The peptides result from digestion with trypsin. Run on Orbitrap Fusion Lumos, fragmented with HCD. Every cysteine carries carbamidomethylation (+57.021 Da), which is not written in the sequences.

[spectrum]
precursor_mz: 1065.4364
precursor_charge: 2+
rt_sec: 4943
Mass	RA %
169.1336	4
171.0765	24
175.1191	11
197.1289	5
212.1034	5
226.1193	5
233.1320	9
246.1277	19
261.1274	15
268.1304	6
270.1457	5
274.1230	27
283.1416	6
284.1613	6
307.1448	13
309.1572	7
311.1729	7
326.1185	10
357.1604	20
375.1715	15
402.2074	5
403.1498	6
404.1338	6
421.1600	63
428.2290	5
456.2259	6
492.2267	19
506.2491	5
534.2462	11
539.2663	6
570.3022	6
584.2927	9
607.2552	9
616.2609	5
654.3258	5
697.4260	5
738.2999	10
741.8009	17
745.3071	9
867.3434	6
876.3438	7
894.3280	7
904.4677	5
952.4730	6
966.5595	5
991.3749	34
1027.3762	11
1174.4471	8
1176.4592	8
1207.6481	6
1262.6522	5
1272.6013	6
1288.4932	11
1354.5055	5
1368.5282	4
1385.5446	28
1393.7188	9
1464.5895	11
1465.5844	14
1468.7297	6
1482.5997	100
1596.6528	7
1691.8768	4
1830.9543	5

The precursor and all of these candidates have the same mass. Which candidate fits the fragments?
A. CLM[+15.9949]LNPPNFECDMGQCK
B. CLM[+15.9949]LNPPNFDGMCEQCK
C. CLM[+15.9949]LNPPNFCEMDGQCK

Answer: C (CLM[+15.9949]LNPPNFCEMDGQCK). For the b and y ions, the match counts are 13 for A, 11 for B and 15 for C.

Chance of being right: 0.99
What each peak is:
307.1448	y2+
492.2267	y4+
607.2552	y5+
738.2999	y6+
867.3434	y7+
1027.3762	y8+
1174.4471	y9+
1288.4932	y10+
1385.5446	y11+
1482.5997	y12+
741.8009	y12++
1596.6528	y13+
274.1230	b2+
421.1600	b3+
534.2462	b4+
1368.5282	y11-NH3+
1464.5895	y12-H2O+
1465.5844	y12-NH3+
357.1604	b3-CH4SO+
403.1498	b3-H2O+
584.2927	b5-CH4SO+
246.1277	a2+
506.2491	a4+
212.1034	int. NP
261.1274	int. LM[+15.9949]
309.1572	int. NPP
375.1715	int. M[+15.9949]LN
456.2259	int. PPNF
616.2609	int. PPNFC
745.3071	int. PPNFCE